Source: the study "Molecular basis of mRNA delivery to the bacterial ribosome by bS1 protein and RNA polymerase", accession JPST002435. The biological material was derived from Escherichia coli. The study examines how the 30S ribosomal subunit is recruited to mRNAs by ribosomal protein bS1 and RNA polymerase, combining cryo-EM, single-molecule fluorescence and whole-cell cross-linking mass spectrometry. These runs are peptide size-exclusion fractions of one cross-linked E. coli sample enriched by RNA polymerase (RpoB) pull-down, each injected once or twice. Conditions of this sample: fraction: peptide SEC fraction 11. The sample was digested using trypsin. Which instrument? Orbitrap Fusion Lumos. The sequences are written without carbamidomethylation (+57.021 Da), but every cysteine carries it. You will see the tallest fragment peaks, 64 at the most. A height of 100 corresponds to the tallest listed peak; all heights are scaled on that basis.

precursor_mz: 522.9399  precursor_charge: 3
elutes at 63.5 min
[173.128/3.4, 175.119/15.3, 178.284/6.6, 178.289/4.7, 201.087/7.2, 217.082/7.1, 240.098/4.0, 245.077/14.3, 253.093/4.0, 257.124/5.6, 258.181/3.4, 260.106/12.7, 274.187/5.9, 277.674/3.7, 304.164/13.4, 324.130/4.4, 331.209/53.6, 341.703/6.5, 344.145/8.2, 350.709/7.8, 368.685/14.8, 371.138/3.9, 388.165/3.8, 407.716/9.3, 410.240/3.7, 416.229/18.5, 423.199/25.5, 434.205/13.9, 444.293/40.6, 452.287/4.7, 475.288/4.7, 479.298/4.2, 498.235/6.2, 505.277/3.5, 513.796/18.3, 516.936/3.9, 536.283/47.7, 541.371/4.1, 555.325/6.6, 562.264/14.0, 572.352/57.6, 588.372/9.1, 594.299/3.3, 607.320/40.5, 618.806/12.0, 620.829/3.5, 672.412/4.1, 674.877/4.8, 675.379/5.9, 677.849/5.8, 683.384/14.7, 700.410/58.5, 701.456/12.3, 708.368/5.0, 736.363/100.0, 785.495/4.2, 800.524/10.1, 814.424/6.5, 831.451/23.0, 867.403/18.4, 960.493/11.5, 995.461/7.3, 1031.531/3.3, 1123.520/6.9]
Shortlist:
- HDAVIAEMQQLGVR: confident, 99%
Monoisotopic mass: 1565.7984 Da
Mass error: -0.3 ppm
Share of listed intensity explained: 80%
Cleavages seen: 12 of 13
Organism: Escherichia coli
Precursor neutral mass: 1565.798 Da
Ion assignments:
175.119,y1 +R
274.187,y2 +V
331.209,y3 +G
444.293,y4 +L
572.352,y5 +Q
700.410,y6 +Q
350.709,y6²⁺
831.451,y7 +M
416.229,y7²⁺
960.493,y8 +E
1031.531,y9 +A
253.093,b2 +HD
324.130,b3 +A
423.199,b4 +V
536.283,b5 +I
607.320,b6 +A
304.164,b6²⁺
736.363,b7 +E
368.685,b7²⁺
867.403,b8 +M
434.205,b8²⁺
995.461,b9 +Q
498.235,b9²⁺
1123.520,b10 +Q
562.264,b10²⁺
618.806,b11²⁺ +L
555.325,y5-NH3
683.384,y6-NH3
814.424,y7-NH3
407.716,y7-NH3²⁺
708.368,a7
516.936,p-H2O³⁺
201.087,internal AE
257.124,internal QQ
260.106,internal MQ
388.165,internal MQQ